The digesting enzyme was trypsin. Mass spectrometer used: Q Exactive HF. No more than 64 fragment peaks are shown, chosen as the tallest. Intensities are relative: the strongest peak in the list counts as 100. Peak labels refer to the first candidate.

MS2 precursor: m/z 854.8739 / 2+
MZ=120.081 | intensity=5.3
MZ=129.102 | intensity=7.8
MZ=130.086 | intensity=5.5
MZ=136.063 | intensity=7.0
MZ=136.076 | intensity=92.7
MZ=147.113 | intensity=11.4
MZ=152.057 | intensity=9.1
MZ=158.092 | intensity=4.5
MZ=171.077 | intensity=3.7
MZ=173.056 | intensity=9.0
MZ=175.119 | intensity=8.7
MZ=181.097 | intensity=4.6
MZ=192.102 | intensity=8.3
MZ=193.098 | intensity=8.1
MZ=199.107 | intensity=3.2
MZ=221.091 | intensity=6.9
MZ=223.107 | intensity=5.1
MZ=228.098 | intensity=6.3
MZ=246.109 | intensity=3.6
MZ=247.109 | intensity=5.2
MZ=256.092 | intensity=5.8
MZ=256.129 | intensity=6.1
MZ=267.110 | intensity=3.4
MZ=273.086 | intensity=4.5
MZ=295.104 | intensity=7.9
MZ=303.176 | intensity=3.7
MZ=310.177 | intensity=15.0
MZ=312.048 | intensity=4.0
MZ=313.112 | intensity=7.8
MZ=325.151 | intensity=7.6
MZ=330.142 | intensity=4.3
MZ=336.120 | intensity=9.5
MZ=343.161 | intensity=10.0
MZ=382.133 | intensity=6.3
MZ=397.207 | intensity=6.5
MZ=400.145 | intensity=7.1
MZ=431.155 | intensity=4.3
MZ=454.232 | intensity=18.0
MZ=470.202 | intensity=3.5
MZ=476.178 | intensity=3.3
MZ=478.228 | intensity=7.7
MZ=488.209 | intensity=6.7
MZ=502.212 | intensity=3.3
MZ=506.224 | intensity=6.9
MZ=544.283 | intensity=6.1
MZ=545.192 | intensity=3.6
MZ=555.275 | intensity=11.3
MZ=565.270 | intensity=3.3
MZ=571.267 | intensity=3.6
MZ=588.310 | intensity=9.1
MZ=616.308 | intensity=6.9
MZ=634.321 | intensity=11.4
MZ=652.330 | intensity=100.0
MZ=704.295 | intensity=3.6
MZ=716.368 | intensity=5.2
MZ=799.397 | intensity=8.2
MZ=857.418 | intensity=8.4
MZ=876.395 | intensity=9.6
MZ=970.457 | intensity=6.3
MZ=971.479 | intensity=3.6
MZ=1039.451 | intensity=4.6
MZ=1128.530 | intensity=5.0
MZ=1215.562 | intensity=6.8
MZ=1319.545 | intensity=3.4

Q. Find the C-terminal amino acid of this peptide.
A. It is lysine (K).

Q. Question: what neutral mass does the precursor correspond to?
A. (m/z − 1.00728) × 2 = 1707.733 Da.

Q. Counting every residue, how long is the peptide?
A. A total of 17 residues.

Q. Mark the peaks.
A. 147.11 -> y1 +K, 310.18 -> y2 +Y, 397.21 -> y3 +S, 454.23 -> y4 +G, 555.28 -> y5 +T, 652.33 -> y6 +P, 799.40 -> y7 +F, 970.46 -> y9 +NG, 1128.53 -> y11 +GT, 1215.56 -> y12 +S, 221.09 -> b2 +YG, 336.12 -> b3 +D, 129.10 -> y1-H2O, 130.09 -> y1-NH3, 634.32 -> y6-H2O, 476.18 -> b5-H2O, 193.10 -> a2, 173.06 -> int GD, 181.10 -> int PT-H2O, 199.11 -> int PT, 228.10 -> int GTS-H2O, 246.11 -> int GTS, 256.13 -> int PTG, 330.14 -> int GTNG, 343.16 -> int PTGS, 506.22 -> int PTGSY, 120.08 -> Imm-F, 136.08 -> Imm-Y

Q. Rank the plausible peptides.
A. YGDGTSGTNGFPTGSYK, probability 0.99

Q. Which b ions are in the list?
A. b2 and b3.

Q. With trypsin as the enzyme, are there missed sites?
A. There are none.